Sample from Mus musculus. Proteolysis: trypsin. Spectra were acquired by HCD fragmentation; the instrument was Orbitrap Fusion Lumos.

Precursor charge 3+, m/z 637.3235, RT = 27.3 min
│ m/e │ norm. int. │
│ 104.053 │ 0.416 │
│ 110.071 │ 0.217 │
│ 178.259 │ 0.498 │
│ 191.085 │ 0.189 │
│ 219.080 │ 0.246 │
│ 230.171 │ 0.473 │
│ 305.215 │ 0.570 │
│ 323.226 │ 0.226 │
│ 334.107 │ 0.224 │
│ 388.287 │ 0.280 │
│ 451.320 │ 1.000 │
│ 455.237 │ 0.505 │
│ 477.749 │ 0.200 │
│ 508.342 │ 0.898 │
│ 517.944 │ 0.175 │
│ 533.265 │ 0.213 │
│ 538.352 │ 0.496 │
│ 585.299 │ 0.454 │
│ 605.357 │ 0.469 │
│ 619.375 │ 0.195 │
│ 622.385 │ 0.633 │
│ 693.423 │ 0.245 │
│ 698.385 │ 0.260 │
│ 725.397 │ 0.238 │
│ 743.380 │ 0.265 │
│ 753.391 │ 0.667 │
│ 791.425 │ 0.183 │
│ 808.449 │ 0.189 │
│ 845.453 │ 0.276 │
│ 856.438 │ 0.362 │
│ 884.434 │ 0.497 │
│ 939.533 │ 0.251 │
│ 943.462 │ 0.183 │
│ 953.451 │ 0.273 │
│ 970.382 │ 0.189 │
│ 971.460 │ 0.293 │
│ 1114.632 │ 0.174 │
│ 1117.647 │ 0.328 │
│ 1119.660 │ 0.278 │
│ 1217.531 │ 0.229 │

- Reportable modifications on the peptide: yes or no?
  Yes (a TMTpro tag on the N-terminus, carbamidomethylation on C8 and a TMTpro tag on K10).

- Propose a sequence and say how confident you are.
  [TMTpro]-WHDGHQFC[Carbamidomethyl]SK[TMTpro]
Confidence: 0.90

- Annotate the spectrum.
  451.320,y1+
305.215,tag ion
538.352,y2+
845.453,y4+
743.380,b3+
698.385,y3+
110.071,H immonium
533.265,b6++

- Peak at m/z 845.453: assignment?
  m/z 845.453 is due to y4+, that is, the last 4 residues (FCSK), charge 1+.

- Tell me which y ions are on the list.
  y1, y2, y3 and y4.

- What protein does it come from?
  NAD(P)H pyrophosphatase NUDT13, mitochondrial (Nudt13, Q8JZU0), residues 162 to 171.

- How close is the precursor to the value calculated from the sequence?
  Error in ppm: -3.3 (calculated m/z 637.3256).